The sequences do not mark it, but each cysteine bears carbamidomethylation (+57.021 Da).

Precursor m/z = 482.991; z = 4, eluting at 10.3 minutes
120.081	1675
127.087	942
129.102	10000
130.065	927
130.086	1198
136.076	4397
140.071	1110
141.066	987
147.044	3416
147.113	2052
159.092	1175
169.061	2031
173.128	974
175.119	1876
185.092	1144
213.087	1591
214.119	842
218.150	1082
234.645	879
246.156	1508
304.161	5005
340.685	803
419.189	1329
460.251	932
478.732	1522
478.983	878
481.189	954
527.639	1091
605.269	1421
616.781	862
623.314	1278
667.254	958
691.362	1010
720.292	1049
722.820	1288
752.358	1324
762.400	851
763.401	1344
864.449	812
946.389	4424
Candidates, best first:
1. KIKDPDASKPEDWDER (prob. 0.99)
PTMs: none
Chemical formula: C83H129N23O30
Share of listed intensity explained: 33%
Backbone bonds with an ion: 8 of 15
Precursor neutral mass: 1927.935 Da
Residues the ladder does not order: K1-D4, P5-D6, A7-K9, P10-E11
Assignments:
- y1 +R, 175.119
- y2 +E, 304.161
- y3 +D, 419.189
- y4 +W, 605.269
- y5 +D, 720.292
- y7 +PE, 946.389
- y10++ +ASK, 616.781
- y12++ +PD, 722.820
- b4-NH3++, 234.645
- b6-NH3++, 340.685
- prec-NH3++++, 478.732
- imm. W, 159.092
- prec-NH3++++ M+1, 478.983

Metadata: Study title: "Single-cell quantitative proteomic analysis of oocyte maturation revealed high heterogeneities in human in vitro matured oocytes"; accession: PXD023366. Sample species: Homo sapiens. The sample: material: oocyte (single cell); time: metaphase II; treatment: in vivo maturation. Enzyme used for proteolysis: trypsin. Setup: Q Exactive HF, HCD.